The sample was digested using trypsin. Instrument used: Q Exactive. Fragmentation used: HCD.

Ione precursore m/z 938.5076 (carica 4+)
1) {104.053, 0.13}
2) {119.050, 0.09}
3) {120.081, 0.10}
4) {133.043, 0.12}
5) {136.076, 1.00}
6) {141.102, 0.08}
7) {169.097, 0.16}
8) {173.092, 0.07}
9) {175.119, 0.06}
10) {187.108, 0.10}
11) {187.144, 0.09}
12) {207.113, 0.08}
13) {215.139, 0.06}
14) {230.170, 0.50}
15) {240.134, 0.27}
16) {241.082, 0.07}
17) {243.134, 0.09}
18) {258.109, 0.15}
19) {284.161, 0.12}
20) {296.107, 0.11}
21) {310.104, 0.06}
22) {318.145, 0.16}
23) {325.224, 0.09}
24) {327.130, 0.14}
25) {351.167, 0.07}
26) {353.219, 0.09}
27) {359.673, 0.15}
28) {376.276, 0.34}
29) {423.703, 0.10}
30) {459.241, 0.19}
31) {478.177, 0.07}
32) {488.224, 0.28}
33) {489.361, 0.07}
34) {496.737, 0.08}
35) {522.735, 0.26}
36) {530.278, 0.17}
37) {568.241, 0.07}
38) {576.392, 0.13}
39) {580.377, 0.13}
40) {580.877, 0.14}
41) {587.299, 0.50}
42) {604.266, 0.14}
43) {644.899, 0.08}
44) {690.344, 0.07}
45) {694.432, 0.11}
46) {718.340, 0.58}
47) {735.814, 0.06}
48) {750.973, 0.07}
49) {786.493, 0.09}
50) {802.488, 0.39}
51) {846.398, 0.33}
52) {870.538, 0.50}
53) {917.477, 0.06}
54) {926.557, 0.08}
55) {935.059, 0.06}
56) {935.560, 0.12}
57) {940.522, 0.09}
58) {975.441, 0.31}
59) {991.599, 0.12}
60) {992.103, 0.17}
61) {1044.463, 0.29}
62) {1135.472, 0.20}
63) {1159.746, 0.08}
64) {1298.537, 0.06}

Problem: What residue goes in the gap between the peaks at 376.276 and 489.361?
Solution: gap=113.085; residue=leucine or isoleucine (L/I); residue mass=113.084

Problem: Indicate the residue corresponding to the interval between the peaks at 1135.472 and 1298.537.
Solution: The interval measures 163.065 and matches tyrosine (Y), residue mass 163.063.

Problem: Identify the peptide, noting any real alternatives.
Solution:
1. (tmt)-NDAGMQEC(cam)YATLSVLEPAAIVEK(tmt)PESIK(tmt) (99%)

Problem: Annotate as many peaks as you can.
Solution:
y1: 376.276
y2: 489.361
y3: 576.392
y4(2+): 353.219
y5: 802.488
y6: 1159.746
y6(2+): 580.377
y7(2+): 644.899
y8(2+): 694.432
y9(2+): 750.973
y10(2+): 786.493
y12(2+): 870.538
y13(2+): 935.059
y14(2+): 991.599
b2: 459.241
b3: 530.278
b4: 587.299
b5: 718.340
b6: 846.398
b7: 975.441
b8: 1135.472
b9: 1298.537
a5: 690.344
int(PA-CO): 141.102
int(PA): 169.097
int(AT): 173.092
int(SV): 187.108
int(TL-CO): 187.144
int(TL): 215.139
int(PAA): 240.134
int(LE): 243.134
int(QE): 258.109
imm M: 104.053
imm C(cam): 133.043
imm Y: 136.076
cleaved tag: 230.170
y6(2+) isotope: 580.877
y13(2+) isotope: 935.560
y14(2+) isotope: 992.103

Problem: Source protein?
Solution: Titin (Ttn, A2ASS6), residues 8457 to 8484.

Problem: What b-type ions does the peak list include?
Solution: b2, b3, b4, b5, b6, b7, b8 and b9.